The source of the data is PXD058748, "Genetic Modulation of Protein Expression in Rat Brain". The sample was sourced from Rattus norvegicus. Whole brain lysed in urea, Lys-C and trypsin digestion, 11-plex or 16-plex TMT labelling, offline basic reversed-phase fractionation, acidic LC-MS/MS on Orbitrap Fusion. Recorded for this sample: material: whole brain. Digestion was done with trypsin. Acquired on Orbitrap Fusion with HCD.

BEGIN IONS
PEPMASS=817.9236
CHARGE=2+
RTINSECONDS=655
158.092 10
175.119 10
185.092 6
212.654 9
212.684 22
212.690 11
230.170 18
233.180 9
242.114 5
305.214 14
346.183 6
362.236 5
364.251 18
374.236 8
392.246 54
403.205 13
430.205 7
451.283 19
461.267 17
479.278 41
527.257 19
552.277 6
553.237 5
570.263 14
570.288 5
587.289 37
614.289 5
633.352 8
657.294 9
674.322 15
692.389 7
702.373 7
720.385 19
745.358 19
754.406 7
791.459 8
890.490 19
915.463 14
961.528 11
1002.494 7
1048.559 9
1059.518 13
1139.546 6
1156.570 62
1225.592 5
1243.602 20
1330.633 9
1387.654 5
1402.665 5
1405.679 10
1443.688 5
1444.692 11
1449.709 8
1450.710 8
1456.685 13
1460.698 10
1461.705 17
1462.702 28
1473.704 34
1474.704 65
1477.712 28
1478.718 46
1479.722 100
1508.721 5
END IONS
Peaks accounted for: {"158.092": "y(1)-17", "175.119": "y(1)", "185.092": "SP internal", "242.114": "SPG internal", "305.214": "tag ion", "346.183": "y(4)", "364.251": "a(1)", "392.246": "b(1)", "403.205": "y(5)", "451.283": "a(2)", "461.267": "b(2)-18", "479.278": "b(2)", "570.263": "y(7)-17", "587.289": "y(7)", "633.352": "b(4)", "657.294": "y(8)-17", "674.322": "y(8)", "692.389": "a(5)", "702.373": "b(5)-18", "720.385": "b(5)", "745.358": "y(9)", "890.490": "b(7)", "915.463": "y(11)", "961.528": "b(8)", "1002.494": "y(12)", "1048.559": "b(9)", "1059.518": "y(13)", "1139.546": "y(14)-17", "1156.570": "y(14)", "1225.592": "y(15)-18", "1243.602": "y(15)"}
Rank 1: [TMTpro]-SSPGSVAASPSGGGGR
Assignment confidence: firm
Formula: C60[13C]7H112N20[15N]2O25; Intensity explained: 48%; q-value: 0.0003; Protein: Oxysterol-binding protein (Osbpl10, F1LWM8); Protein positions: 58-73; Neutral mass: 1633.833 Da; Residues the ladder does not order: V6-A7, P10-S11